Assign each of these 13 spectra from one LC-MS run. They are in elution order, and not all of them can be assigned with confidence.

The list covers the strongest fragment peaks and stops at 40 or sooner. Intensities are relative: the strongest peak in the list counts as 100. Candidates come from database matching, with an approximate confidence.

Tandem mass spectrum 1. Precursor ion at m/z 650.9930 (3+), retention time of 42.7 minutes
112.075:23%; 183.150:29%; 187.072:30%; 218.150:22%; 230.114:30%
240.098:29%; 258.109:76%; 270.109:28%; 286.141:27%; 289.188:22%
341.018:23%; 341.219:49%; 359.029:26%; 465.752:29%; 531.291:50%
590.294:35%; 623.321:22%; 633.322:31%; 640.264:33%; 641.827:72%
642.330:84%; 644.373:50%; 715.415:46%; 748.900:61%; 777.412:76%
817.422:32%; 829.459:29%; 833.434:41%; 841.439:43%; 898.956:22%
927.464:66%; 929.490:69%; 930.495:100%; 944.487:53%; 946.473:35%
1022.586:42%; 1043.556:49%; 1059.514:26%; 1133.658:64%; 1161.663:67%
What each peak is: y11 = 1059.514, y15++ = 748.900, y16++ = 777.412, y17++ = 841.439, y18++ = 898.956, y19++ = 927.464, b3 = 270.109
Peptide matches:
  PGDQGPLARPPASSEASTGR (0.90)
Precursor error: +0.8 ppm; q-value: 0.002; Protein match: Uncharacterized protein Rv0479c (Rv0479c, P9WKV7)

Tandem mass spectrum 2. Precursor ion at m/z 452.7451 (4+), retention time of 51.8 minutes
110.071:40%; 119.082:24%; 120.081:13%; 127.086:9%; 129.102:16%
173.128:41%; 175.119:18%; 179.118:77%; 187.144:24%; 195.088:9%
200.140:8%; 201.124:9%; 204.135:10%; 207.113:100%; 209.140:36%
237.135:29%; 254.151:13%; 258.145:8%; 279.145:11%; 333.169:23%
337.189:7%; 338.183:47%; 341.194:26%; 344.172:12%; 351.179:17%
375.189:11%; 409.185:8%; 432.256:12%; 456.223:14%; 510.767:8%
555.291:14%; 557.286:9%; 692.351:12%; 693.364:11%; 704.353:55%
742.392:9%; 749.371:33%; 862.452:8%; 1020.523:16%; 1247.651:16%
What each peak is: y2 = 204.135, y3 = 341.194, y4 = 456.223, y5 = 555.291, y6 = 692.351, y8 = 862.452, y1-H2O = 129.102, imm(H) = 110.071, imm(F) = 120.081
Peptide matches:
  M(ox)PFRNVAIVAHVDHGK picked at isotope +1 (0.85)
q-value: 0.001; Protein match: Large ribosomal subunit assembly factor BipA (typA, O06563)

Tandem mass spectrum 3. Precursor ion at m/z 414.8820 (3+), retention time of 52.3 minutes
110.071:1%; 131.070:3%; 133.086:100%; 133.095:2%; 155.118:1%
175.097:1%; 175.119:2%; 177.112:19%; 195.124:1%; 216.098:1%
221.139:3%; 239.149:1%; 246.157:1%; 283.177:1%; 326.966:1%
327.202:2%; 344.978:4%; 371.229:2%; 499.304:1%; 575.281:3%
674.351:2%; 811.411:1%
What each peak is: y1 = 175.119, y2 = 246.157, y5 = 575.281, y6 = 674.351, y7 = 811.411, imm(H) = 110.071
Peptide matches:
  VMSIHVAEEAR picked at isotope +1 (0.90)
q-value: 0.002; Protein match: Uncharacterized protein Rv0885 (Rv0885, P9WKQ5)

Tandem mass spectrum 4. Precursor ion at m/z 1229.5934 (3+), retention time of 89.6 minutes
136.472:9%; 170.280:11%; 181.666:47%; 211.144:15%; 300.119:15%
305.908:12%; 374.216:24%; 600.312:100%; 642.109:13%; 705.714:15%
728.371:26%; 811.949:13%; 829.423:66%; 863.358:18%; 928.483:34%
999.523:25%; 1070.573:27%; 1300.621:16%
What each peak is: y3 = 374.216, y5 = 600.312, y6 = 728.371, y7 = 829.423, y8 = 928.483, y9 = 999.523, y10 = 1070.573, b3-H2O = 300.119, internal PL = 211.144
Peptide matches:
  TESYPLVPHDAETETVVITTSDNDAAVTQPEAQR picked at isotope +2 (0.55)

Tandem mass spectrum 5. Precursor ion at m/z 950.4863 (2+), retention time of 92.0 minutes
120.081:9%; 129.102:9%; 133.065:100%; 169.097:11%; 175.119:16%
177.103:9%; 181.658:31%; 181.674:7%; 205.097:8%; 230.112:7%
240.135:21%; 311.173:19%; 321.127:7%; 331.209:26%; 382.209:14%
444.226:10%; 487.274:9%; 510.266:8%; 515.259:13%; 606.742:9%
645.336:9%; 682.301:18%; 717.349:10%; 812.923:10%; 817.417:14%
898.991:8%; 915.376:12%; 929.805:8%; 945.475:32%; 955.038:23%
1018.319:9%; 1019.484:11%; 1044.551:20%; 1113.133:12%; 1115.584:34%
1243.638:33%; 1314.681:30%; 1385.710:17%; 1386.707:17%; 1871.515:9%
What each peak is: y1 = 175.119, y3 = 331.209, y6 = 645.336, y8 = 817.417, y9 = 945.475, y10 = 1044.551, y11 = 1115.584, y12 = 1243.638, y13 = 1314.681, y14 = 1385.710, y17++ = 812.923, b2 = 205.097, b5 = 444.226, b6 = 515.259, a2 = 177.103, internal AP = 169.097, internal QT = 230.112, internal APA = 240.135, internal APAA = 311.173, internal PAAAA = 382.209, internal PAAAAQ = 510.266, imm(F) = 120.081, y14 isotope = 1386.707
Peptide matches:
  GFAPAAAAQAVQTAAQN(deam)GVR (0.98)
Precursor error: -1.0 ppm; Protein match: PPE family protein PPE18 (PPE18, L7N675)

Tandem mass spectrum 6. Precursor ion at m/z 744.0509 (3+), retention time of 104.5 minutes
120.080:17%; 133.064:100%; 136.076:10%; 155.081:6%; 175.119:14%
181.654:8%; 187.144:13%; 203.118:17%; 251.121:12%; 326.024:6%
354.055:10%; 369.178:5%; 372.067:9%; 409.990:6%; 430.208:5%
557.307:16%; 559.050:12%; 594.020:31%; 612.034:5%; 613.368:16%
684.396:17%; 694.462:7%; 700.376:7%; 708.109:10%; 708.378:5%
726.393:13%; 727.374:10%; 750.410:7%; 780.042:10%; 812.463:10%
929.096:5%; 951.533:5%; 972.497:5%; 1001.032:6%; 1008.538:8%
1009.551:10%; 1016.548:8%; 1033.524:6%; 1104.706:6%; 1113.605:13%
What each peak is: y1 = 175.119, y5 = 613.368, y6 = 684.396, y7 = 812.463, y9 = 1016.548, y10 = 1113.605, y10++ = 557.307, internal PGFQ = 430.208, imm(F) = 120.080, imm(Y) = 136.076
Peptide matches:
  INSFGYLYGTPGFQAPEIVR picked at isotope +1 (0.90)
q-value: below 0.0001; Protein match: Serine/threonine-protein kinase PknG (pknG, P9WI73)

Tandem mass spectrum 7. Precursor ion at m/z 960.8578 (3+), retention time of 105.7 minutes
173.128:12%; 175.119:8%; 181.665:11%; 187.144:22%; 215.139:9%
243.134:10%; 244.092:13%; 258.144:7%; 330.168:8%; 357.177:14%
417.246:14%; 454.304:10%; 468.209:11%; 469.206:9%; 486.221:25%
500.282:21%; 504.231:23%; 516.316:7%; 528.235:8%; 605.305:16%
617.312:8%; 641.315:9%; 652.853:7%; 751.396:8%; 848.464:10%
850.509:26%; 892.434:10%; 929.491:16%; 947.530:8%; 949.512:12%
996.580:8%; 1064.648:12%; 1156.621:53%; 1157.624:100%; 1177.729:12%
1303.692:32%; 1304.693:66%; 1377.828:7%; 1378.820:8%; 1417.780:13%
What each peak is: y4 = 454.304, y8 = 850.509, y10 = 1064.648, y11 = 1177.729, y13 = 1377.828, b2 = 215.139, y8-NH3++ = 417.246, a2 = 187.144, y13 isotope = 1378.820
Peptide matches:
  TLSTSADNVWAIGDATVLTLPNGKPLPK picked at isotope +1 (0.60)

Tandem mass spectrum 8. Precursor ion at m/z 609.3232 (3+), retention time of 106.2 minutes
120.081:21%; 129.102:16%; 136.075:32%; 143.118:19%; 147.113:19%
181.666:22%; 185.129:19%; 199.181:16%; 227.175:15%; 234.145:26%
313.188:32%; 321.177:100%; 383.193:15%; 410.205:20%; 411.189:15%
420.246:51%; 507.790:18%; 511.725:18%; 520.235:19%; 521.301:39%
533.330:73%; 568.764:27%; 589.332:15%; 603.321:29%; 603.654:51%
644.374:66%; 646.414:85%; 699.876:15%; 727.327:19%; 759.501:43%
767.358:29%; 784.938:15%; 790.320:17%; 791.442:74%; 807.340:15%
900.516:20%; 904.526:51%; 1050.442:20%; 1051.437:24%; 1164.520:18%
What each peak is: y1 = 147.113, y2 = 234.145, y3 = 321.177, y4 = 420.246, y5 = 533.330, y6 = 646.414, y7 = 759.501, y12++ = 699.876, y14++ = 784.938, y1-H2O = 129.102, b4-H2O = 410.205, b4-NH3 = 411.189, b7-NH3 = 790.320, b9-NH3 = 1050.442, prec-H2O+++ = 603.321, prec-NH3+++ = 603.654, internal IL-CO = 199.181, internal IL = 227.175, imm(Y) = 136.075, b9-NH3 isotope = 1051.437
Peptide matches:
  QEAVLEDPYILLVSSK with a sodium ion in place of a proton (+21.982 Da) (unlocalised) (0.90)
Protein match: Chaperonin GroEL 2 (groEL2, P9WPE7)

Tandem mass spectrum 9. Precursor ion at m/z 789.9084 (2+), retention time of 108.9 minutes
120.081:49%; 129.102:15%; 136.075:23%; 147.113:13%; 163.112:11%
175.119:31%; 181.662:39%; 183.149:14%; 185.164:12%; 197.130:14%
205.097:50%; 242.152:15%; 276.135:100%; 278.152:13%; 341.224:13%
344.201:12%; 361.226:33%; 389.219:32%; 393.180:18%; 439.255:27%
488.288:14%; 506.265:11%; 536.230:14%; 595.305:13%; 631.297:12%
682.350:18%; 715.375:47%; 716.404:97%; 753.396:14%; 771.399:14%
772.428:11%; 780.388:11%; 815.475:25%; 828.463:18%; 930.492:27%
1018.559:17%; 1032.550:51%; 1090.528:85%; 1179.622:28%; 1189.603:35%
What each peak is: y1 = 147.113, y2 = 278.152, y3 = 393.180, y4 = 506.265, y6 = 716.404, y7 = 815.475, y8 = 930.492, y9 = 1090.528, y10 = 1189.603, y10++ = 595.305, b2 = 205.097, b3 = 276.135, b4 = 389.219, b5 = 488.288, y1-H2O = 129.102, a4 = 361.226, internal VP = 197.130, internal GAL = 242.152, internal PLLD = 439.255, imm(F) = 120.081
Peptide matches:
  FGALVC(cam)DVPLLDMK picked at isotope +1 (0.99)
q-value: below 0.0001; Protein match: Probable peptidase (Rv0457c, O07178)

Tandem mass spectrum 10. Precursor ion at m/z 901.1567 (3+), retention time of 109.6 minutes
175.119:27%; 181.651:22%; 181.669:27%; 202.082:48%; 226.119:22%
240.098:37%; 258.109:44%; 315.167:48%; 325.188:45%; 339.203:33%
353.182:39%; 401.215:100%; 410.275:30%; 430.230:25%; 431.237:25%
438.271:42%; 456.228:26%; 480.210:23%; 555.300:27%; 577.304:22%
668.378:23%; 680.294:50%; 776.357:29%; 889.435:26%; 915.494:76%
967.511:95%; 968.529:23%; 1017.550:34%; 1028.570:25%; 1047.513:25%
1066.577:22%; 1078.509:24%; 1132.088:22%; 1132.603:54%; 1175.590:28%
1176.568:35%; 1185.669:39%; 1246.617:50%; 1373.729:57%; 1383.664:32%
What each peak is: y1 = 175.119, y3 = 401.215, y6 = 776.357, y7 = 889.435, y11 = 1246.617, y12 = 1383.664, y18++ = 967.511, y20++ = 1066.577, y21++ = 1132.088, b4 = 339.203, b5 = 438.271, b7 = 668.378, a5 = 410.275, internal PAG = 226.119, internal PAGV = 325.188, internal PAGVM = 456.228, internal PAGVMV = 555.300
Peptide matches:
  LPAGVMVVPAIGLVHASAQLYPDPER picked at isotope +1 (0.90)
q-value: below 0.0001; Protein match: Putative cytochrome P450 135B1 (cyp135B1, P9WPM9)

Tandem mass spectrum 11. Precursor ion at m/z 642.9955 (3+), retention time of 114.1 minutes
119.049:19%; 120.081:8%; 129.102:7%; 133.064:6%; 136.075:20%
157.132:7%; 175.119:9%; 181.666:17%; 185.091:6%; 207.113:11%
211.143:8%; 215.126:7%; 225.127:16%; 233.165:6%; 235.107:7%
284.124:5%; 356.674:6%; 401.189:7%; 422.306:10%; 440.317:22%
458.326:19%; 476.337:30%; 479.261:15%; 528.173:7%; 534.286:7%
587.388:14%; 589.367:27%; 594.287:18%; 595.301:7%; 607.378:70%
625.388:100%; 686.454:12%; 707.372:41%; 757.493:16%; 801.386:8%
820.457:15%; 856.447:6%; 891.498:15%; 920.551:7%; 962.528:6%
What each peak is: y5 = 479.261, y6 = 594.287, y7 = 707.372, y8 = 820.457, y9 = 891.498, y10 = 962.528, b2 = 235.107, y1-H2O = 129.102, a2 = 207.113, imm(F) = 120.081, imm(Y) = 136.075
Peptide matches:
  YAPISEMTAAAILDGFGAK picked at isotope +1 (0.90)
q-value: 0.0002; Protein match: Uncharacterized protein Rv2658c (Rv2658c, P9WL47)

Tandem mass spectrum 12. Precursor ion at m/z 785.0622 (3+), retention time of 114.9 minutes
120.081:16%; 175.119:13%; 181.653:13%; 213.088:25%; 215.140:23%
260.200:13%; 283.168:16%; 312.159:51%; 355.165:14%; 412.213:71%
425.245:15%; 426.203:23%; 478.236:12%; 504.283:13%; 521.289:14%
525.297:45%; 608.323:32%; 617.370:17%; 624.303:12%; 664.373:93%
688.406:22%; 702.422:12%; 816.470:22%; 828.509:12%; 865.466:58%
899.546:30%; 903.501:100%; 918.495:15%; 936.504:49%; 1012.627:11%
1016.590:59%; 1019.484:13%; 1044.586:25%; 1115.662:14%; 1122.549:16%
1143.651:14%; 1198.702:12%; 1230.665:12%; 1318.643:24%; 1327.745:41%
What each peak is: y1 = 175.119, y4 = 521.289, y5 = 608.323, y8 = 865.466, y9 = 936.504, b4 = 478.236, b9 = 1019.484, b11++ = 624.303, b12 = 1318.643, y9-H2O = 918.495
Peptide matches:
  KYDAPLESDIDAVAGTVSGW(kyn)VR (0.40)

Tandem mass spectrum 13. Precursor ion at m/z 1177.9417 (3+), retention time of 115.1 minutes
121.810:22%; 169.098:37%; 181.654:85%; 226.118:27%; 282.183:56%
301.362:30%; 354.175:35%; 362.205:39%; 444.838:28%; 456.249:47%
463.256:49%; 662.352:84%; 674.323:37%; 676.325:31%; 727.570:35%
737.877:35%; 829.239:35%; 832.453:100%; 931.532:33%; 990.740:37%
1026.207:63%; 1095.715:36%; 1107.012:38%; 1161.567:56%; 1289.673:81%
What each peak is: y4 = 362.205, y5 = 463.256, y7 = 662.352, y9 = 832.453, y10 = 931.532, y14 = 1289.673, b5 = 456.249, b7 = 676.325, b12 = 1161.567, y16-NH3++ = 737.877, internal PA = 169.098, internal IPA = 282.183
Peptide matches:
  AIGDVGYESPTAIQAATIPALMAGSDVVGLAQTGTGK picked at isotope +1 (0.60)

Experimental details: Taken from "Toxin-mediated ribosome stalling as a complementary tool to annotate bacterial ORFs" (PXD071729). Taxonomy: Mycobacterium tuberculosis H37Rv. Proteins were proteolysed with trypsin. The spectra were recorded on Orbitrap Eclipse.